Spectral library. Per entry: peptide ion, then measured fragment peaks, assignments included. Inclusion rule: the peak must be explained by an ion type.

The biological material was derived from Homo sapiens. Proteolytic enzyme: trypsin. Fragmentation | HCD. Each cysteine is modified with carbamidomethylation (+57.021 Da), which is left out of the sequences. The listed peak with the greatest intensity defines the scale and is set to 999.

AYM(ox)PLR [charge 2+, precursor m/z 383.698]
136.075/853 immonium Y
158.092/24 y1-17
175.118/352 y1
183.148/36 int. PL-28
207.112/999 a2
211.143/24 int. PL
234.649/176 y4-64(2+)
235.107/237 b2
258.134/24 y4-17(2+)
266.648/71 y4(2+)
271.175/12 y2-17
288.202/36 y2
311.104/78 int. YM(ox)
316.181/53 y5-64(2+)
318.143/61 b3-64
348.179/75 y5(2+)
351.699/252 parent-64(2+)
367.244/40 y3-18
368.228/76 y3-17
468.291/769 y4-64
514.279/27 y4-18
532.290/876 y4
631.351/73 y5-64
695.354/53 y5
Match confidence: 90%

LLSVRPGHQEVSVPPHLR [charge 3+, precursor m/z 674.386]
110.072/26 immonium H
175.120/69 y1
199.181/380 a2
227.176/145 b2
258.109/26 int. QE
310.188/196 y5(2+)
425.264/30 y3
430.763/50 b8(2+)
494.789/173 b9(2+)
522.317/98 y4
550.308/43 b10-18(2+)
550.802/38 b10-17(2+)
559.311/393 b10(2+)
569.380/147 b5
572.320/72 y10-18(2+)
572.812/41 y10-17(2+)
600.335/29 b11-17(2+)
602.344/70 y5-17
608.846/231 b11(2+)
619.369/999 y5
643.356/351 b12-18(2+)
652.360/142 b12(2+)
668.391/37 parent-18(3+)
668.713/113 parent-17(3+)
692.891/116 b13-18(2+)
701.897/40 b13(2+)
718.443/103 y6
723.458/28 b7
726.889/36 y13(2+)
804.944/53 y14(2+)
805.469/526 y7
832.521/29 a8
854.481/70 y15(2+)
860.512/258 b8
889.481/92 y16-17(2+)
897.993/785 y16(2+)
904.539/247 y8
954.531/163 y17(2+)
1033.582/179 y9
1161.630/25 y10
1374.795/29 a13
1402.790/58 b13
Match confidence: 99%